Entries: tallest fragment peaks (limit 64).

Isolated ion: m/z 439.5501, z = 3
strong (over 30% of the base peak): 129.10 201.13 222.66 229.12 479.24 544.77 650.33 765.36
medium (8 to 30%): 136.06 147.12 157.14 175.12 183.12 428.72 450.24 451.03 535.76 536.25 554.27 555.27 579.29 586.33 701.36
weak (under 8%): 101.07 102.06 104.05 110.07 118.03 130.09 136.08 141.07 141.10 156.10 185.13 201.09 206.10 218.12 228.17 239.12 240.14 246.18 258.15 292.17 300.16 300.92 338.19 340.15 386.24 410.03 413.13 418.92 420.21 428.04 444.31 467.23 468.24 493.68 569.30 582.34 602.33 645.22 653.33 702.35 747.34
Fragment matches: y1 175.12; y3 444.31; y3++ 222.66; y6++ 428.72; y7++ 479.24; y8++ 544.77; b2 229.12; y5-H2O 701.36; y5-NH3 702.35; y6-NH3++ 420.21; y8-H2O++ 535.76; y8-NH3++ 536.25; a2 201.13; TH internal 239.12; HC(cam)D internal 413.13; imm(M) 104.05; imm(H) 110.07
Peptide candidates:
  DIMTHC(cam)DIRR (confident, 98%)
PTMs: carbamidomethylation on C6 | Monoisotopic mass: 1315.6125 Da | Mass error: +12.1 ppm | Explained intensity: 51% | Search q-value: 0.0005 | Organism: Carnobacterium divergens | Precursor neutral mass: 1315.628 Da | Residues whose order the peaks leave open: D1-I2, H5-D7, I8-R9
Likely also present: LDAEGM(ox)VK (2+, m/z 439.72): y1 147.12; y2 246.18; b3 300.16; y4 450.24; y5 579.29; y6 650.33; y7 765.36

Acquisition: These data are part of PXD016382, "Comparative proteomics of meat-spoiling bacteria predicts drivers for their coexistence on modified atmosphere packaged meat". The sample: material: bacterial cells; medium: meat simulation medium; time: exponential growth phase. The protein sample was treated with trypsin for digestion. Instrument: Q Exactive HF-X; fragmentation: HCD.